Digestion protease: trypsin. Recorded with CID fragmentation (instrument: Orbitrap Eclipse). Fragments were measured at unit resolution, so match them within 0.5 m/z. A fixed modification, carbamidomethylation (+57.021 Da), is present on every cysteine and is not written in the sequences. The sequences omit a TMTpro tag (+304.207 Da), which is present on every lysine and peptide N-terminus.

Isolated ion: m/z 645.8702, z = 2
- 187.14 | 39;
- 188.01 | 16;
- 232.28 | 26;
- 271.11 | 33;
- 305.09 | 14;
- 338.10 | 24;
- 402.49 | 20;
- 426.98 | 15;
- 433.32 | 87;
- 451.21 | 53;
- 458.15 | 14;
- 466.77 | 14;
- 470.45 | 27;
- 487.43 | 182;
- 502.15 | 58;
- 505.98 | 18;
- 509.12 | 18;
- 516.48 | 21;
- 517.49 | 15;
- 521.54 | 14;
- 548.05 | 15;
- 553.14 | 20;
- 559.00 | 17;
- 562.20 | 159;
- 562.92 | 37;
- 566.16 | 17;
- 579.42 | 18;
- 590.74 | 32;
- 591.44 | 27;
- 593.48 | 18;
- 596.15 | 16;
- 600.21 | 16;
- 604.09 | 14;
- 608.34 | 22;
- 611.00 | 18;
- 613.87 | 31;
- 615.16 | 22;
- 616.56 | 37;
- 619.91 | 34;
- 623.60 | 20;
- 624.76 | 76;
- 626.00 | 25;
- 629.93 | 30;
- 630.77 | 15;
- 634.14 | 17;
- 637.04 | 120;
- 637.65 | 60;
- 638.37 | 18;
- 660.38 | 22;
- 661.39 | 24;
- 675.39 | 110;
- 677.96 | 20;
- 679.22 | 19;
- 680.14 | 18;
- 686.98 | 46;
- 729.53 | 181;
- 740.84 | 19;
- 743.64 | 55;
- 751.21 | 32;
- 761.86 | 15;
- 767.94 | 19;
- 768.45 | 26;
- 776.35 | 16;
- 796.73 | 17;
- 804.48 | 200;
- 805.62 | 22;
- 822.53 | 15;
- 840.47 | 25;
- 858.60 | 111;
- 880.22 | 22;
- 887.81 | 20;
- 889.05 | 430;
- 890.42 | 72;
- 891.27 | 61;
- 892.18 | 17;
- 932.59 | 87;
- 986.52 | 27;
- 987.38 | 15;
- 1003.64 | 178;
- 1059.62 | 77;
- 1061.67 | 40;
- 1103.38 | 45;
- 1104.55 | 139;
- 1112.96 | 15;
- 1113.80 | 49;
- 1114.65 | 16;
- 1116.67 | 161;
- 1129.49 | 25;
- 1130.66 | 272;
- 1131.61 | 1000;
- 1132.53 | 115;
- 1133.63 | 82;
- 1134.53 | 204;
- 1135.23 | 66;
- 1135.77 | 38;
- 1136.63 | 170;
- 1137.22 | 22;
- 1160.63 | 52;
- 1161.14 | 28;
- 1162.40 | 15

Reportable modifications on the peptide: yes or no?
None to report.

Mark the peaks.
487.43	y4
729.53	y6 +LE
858.60	y7 +E
433.32	b1 +Q
562.20	b2 +E
675.39	b3 +L
804.48	b4 +E
932.59	b5 +Q
1003.64	b6 +A
1116.67	b7 +L
840.47	y7-H2O
986.52	b6-NH3
637.04	precursor-H2O(2+)
805.62	b4 isotope
987.38	b6-NH3 isotope

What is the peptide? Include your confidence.
QELEQALR (very high, 99%)

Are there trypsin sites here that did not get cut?
The peptide contains none.

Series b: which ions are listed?
b1, b2, b3, b4, b5, b6 and b7.

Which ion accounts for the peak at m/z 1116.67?
m/z 1116.67 is assigned as b7, that is, the first 7 residues (QELEQAL), charge 1+.